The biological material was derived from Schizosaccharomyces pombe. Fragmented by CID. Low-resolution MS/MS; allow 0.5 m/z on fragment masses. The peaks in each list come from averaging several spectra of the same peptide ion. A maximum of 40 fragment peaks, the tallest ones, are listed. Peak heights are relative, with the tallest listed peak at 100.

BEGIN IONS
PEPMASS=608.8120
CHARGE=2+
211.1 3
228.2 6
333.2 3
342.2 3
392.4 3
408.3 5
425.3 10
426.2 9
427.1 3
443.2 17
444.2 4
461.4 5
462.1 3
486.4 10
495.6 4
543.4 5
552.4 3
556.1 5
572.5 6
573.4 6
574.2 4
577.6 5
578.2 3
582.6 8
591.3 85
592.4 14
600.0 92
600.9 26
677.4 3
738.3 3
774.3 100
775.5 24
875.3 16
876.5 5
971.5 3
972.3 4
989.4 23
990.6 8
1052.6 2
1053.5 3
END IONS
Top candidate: LNNTPSEQSVK
Estimated probability: 99%
Modifications: none
Formula: C50H85N15O20
Calculated monoisotopic mass: 1215.6095 Da
Intensity explained: 56%
Backbone bonds with an ion: 7 of 10
Taxon: Schizosaccharomyces pombe
Fragment assignments: 211.1 (b2-NH3+); 333.2 (y3+); 342.2 (b3+); 425.3 (b4-H2O+); 443.2 (b4+); 461.4 (y4+); 486.4 (y9-H2O++); 552.4 (y10++); 600.0 (parent-H2O++); 677.4 (y6+); 738.3 (b7-H2O+); 774.3 (y7+); 875.3 (y8+); 989.4 (y9+); 990.6 (y9+ isotope); 1052.6 (b10-H2O+); 1053.5 (b10-NH3+)